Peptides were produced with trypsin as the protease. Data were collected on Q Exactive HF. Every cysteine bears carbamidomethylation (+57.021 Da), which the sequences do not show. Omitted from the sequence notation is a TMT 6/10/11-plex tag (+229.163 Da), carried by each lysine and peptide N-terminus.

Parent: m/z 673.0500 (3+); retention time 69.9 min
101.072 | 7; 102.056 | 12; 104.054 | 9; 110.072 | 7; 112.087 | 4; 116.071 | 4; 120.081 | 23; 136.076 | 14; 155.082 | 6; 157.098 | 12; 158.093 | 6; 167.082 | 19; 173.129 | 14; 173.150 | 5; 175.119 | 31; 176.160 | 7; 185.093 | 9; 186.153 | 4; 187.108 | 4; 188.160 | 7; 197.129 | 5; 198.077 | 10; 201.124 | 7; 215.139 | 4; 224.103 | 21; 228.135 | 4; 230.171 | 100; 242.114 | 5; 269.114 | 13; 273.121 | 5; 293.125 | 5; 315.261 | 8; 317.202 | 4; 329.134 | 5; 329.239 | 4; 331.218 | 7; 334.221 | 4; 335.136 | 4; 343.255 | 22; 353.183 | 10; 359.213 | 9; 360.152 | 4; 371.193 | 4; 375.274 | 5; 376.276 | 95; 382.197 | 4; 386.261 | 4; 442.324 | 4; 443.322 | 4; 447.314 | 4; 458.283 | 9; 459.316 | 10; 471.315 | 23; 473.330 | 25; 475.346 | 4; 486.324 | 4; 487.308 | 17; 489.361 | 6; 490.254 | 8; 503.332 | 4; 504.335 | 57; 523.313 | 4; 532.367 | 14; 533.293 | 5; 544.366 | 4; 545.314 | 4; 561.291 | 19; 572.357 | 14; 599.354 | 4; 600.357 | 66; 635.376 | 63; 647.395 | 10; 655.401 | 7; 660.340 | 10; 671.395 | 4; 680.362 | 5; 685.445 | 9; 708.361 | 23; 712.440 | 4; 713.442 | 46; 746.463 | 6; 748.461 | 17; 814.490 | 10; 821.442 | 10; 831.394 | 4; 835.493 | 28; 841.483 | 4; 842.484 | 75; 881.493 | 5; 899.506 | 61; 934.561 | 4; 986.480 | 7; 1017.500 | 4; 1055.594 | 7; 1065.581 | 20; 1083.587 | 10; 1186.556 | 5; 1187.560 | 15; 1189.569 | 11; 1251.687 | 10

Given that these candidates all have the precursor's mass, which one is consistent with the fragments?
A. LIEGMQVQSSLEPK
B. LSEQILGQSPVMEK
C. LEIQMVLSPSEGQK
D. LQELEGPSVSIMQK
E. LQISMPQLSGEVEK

D

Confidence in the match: probable, 90%
What each peak is:
101.072  Q immonium
102.056  E immonium
104.054  M immonium
155.082  int GP
157.098  int PS-CO
167.082  int PS-H2O
173.129  int SI-CO
185.093  int PS
187.108  int SV
201.124  int SI
224.103  int GPS-H2O
230.171  whole tag
242.114  int GPS
315.261  a1
343.255  b1
353.183  int QEL-H2O
371.193  int QEL
376.276  y1
443.322  a2
471.315  b2
486.324  y2-H2O
487.308  y2-NH3
504.335  y2
572.357  a3
600.357  b3
635.376  y3
685.445  a4
713.442  b4
748.461  y4
814.490  a5
835.493  y5
842.484  b5
881.493  b6-H2O
899.506  b6
934.561  y6
1055.594  a8
1065.581  b8-H2O
1083.587  b8
1251.687  b10-H2O